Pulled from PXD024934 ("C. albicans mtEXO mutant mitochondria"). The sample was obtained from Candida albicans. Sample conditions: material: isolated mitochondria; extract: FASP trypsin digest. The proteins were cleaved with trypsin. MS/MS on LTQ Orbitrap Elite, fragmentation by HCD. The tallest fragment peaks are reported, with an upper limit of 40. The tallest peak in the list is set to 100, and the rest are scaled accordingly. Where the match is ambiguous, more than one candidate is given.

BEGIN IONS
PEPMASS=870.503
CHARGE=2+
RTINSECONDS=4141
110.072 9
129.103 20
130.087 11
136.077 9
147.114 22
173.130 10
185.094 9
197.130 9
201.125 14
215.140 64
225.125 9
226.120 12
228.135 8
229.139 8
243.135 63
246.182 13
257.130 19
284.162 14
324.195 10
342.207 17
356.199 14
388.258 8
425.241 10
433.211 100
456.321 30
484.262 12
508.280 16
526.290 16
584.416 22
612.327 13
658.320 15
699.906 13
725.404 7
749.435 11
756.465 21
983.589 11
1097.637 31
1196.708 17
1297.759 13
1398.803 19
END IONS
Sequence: EIVTTVNNLGDKPIVK
Confidence: 99%
Calculated monoisotopic mass: 1738.9829 Da
Intensity explained: 63%
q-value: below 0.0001
Protein match: Mitofusin (FZO1, Q59P94)
Order not fixed by the main ion series: E1-I2, N8-L9, G10-D11, P13-I14
Peak labels:
129.103	y1-H2O
130.087	y1-NH3
147.114	y1
173.130	int(VT-CO)
201.125	int(VT)
215.140	a2
225.125	b2-H2O
228.135	int(NL)
243.135	b2
246.182	y2
324.195	b3-H2O
342.207	b3
425.241	b4-H2O
456.321	y4
526.290	b5-H2O
584.416	y5
699.906	y13 2+
749.435	y14 2+
756.465	y7
983.589	y9
1097.637	y10
1196.708	y11
1297.759	y12
1398.803	y13